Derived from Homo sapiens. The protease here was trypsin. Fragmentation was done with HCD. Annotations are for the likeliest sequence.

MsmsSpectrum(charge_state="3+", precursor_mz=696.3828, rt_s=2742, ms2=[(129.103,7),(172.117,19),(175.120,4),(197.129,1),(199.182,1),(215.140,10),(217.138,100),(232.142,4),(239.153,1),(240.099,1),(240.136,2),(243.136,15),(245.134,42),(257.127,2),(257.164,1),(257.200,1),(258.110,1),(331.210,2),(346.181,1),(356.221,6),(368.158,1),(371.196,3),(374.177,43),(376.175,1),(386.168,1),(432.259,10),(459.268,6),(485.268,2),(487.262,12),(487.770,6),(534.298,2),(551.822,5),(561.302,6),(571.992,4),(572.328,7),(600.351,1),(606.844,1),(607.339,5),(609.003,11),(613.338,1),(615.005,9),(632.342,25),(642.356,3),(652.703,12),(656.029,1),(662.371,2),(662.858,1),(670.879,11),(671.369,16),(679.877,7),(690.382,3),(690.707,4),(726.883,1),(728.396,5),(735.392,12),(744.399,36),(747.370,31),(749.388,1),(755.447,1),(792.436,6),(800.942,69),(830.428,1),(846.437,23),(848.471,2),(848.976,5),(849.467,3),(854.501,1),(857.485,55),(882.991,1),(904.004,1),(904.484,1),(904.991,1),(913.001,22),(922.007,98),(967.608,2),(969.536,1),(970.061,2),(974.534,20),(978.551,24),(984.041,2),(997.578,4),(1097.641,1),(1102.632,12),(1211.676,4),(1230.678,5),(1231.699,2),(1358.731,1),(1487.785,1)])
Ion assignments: 175.12 is y1; 215.14 is int. LE-CO; 217.14 is a2; 232.14 is y2; 240.10 is int. EQ-H2O; 243.14 is int. LE; 245.13 is b2; 257.13 is int. QQ; 257.16 is int. QK; 257.20 is int. KK; 258.11 is int. EQ; 331.21 is y3; 346.18 is a3; 356.22 is int. LEI; 368.16 is int. EQQ-H2O; 371.20 is int. LEQ; 374.18 is b3; 386.17 is int. EQQ; 432.26 is y4; 459.27 is a4; 487.26 is b4; 487.77 is y9(2+); 551.82 is y10(2+); 561.30 is y5; 571.99 is y15(3+); 572.33 is y15(3+) M+1; 600.35 is b5; 606.84 is y11-H2O(2+); 607.34 is y11-NH3(2+); 615.01 is y16(3+); 632.34 is y6; 652.70 is y17(3+); 662.37 is b11-NH3(2+); 671.37 is y12-NH3(2+); 679.88 is y12(2+); 690.38 is parent-H2O(3+); 690.71 is parent-NH3(3+); 728.40 is b12(2+); 735.39 is y13-H2O(2+); 744.40 is y13(2+); 747.37 is y7; 792.44 is y14-NH3(2+); 800.94 is y14(2+); 846.44 is y8; 848.47 is y15-H2O(2+); 848.98 is y15-NH3(2+); 857.49 is y15(2+); 913.00 is y16-H2O(2+); 922.01 is y16(2+); 969.54 is y17-H2O(2+); 974.53 is y9; 978.55 is y17(2+); 1102.63 is y10; 1230.68 is y11; 1487.79 is y13
Peptide: MLEILEQQKKVDAETVGR 99%
Calculated mass: 2086.1092 Da
Mass error: +8.3 ppm
Cleavages seen: 17 of 17
From protein: Uridine 5'-monophosphate synthase (UMPS, P11172)
Position in protein: 179-196
Taxon: Homo sapiens
Stretches of unproven order: none